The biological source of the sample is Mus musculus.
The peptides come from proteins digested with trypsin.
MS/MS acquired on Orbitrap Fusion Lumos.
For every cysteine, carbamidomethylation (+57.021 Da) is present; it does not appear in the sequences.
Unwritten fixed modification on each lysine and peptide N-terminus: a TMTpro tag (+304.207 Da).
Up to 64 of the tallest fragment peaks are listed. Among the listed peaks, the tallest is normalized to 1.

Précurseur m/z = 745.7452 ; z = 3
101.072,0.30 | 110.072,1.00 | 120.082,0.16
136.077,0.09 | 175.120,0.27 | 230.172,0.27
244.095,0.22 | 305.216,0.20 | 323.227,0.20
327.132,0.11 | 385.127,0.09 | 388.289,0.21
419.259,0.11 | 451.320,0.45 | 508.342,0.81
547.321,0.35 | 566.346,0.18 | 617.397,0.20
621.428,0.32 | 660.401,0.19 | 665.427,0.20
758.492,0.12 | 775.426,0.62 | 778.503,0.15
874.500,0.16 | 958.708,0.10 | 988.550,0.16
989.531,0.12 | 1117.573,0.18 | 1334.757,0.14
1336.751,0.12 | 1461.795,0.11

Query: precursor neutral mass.
By the relation M = (m/z − 1.00728) × 3, M is 2234.214 Da.

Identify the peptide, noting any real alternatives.
NQIDVNEISCHLGK [secure, 99%]

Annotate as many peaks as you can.
101.072 Q immonium
110.072 H immonium
244.095 int NE
305.216 tag ion
419.259 b1
451.320 y1
508.342 y2
547.321 b2
621.428 y3
660.401 b3
758.492 y4
775.426 b4
874.500 b5
988.550 b6
1117.573 b7